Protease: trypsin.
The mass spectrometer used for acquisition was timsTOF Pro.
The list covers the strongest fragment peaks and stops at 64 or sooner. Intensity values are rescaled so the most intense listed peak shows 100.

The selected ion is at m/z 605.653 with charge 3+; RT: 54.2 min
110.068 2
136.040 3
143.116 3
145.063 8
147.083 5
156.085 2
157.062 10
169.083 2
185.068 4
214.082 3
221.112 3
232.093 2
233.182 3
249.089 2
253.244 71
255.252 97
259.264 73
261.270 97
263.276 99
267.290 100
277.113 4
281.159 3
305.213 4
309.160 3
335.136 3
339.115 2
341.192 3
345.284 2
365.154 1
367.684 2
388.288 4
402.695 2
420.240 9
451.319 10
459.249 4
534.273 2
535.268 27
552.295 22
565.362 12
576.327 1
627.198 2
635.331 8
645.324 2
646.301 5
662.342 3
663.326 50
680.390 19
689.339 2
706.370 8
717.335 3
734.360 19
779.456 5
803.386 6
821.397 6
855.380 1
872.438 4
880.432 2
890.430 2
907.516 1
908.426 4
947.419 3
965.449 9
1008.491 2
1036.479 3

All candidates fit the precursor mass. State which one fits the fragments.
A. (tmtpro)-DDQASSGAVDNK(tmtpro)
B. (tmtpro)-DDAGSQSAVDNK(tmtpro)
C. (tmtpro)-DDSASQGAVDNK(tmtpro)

Answer: A
Count of matched b and y ions: 13 for A, 9 for B and 10 for C.

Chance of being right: 0.99
Fragment ions: y1 at 451.32, y2 at 565.36, y3 at 680.39, y4 at 779.46, y6 at 907.52, b1 at 420.24, b2 at 535.27, b3 at 663.33, b4 at 734.36, b5 at 821.40, b6 at 908.43, b7 at 965.45, b8 at 1036.48, b3-NH3 at 646.30, b4-NH3 at 717.34, b5-H2O at 803.39, a3 at 635.33, a4 at 706.37, a6 at 880.43, a8 at 1008.49, SSG-H2O internal at 214.08, SSG internal at 232.09, tag ion at 305.21